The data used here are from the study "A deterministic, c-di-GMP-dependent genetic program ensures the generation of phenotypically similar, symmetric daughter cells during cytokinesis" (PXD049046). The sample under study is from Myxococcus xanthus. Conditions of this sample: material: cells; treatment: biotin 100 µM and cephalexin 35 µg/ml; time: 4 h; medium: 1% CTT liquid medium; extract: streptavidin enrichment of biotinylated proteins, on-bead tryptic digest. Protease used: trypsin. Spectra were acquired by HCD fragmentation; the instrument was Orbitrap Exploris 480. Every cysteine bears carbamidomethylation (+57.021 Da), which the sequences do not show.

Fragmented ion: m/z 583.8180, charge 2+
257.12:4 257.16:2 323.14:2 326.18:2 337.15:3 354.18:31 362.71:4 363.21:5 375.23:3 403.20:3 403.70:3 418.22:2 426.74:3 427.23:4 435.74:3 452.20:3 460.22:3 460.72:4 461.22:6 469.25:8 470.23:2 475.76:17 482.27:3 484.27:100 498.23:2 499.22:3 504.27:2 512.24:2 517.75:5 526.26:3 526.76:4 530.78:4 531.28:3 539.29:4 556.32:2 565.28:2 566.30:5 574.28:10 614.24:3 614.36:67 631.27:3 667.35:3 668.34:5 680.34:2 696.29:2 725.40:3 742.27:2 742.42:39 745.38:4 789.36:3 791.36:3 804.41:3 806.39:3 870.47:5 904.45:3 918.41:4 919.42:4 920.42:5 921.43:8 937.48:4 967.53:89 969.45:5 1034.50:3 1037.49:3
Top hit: AQPQQPAATVR (firm)
Modified residues: none; Mass error: +0.9 ppm; Backbone bonds with an ion: 5 of 10; Organism: Myxococcus xanthus
Annotated peaks:
mz,ion
257.12,internal-QQ
257.16,y2-NH3
354.18,internal-QPQ
362.71,y7-H2O 2+
375.23,y3
426.74,y8-H2O 2+
427.23,y8-NH3 2+
435.74,y8 2+
475.76,y9-NH3 2+
484.27,y9 2+
539.29,y10-H2O 2+
614.36,y6
725.40,y7-NH3
742.42,y7
870.47,y8
967.53,y9